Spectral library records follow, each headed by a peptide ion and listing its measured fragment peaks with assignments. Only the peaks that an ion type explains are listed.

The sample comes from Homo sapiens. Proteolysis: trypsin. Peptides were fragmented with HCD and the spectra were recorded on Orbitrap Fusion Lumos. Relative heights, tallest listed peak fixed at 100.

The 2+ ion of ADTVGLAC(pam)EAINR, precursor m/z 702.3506
158.092 5 "y1-NH3";
173.128 14 "int(TV-CO)";
175.118 8 "y1";
183.112 5 "int(TV-H2O)";
200.139 23 "int(IN-CO)";
201.123 9 "int(TV)";
228.134 8 "int(IN)";
240.133 5 "int(TVG-H2O)";
242.149 5 "int(GLA)";
258.144 6 "int(TVG)";
270.108 22 "b3-H2O";
288.119 22 "b3";
289.161 7 "y2";
369.177 6 "b4-H2O";
444.211 4 "b5";
473.283 11 "y4";
539.283 5 "b6-H2O";
602.330 12 "y5";
776.372 42 "y6";
847.410 60 "y7";
960.491 21 "y8";
1017.513 100 "y9";
1116.579 9 "y10"
Estimated probability: 90%